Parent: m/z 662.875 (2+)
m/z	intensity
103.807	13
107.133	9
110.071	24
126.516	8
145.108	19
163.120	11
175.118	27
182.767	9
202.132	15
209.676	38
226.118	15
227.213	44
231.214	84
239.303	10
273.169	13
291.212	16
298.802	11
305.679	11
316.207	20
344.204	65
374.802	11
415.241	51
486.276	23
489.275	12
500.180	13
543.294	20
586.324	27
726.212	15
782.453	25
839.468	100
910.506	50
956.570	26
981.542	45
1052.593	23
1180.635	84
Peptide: [iTRAQ4plex]-GAAAAGPVPQVSR [near certain, 99%]
Modified residues: an iTRAQ 4-plex tag on the N-terminus; Calculated monoisotopic mass: 1323.7381 Da; Matched intensity: 56%; Bonds covered: 9 of 12; Observed mass: 1323.735 Da
Peak assignments:
145.11 → intact tag
175.12 → y1
202.13 → b1
226.12 → internal PQ
273.17 → b2
316.21 → a3
344.20 → b3
415.24 → b4
486.28 → b5
489.28 → y4
543.29 → b6
586.32 → y5
782.45 → y7
839.47 → y8
910.51 → y9
981.54 → y10
1052.59 → y11

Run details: Species in the dataset: Triticum aestivum and Triticum turgidum subsp. durum. Proteins were digested with trypsin. Spectrometer: Q Exactive HF.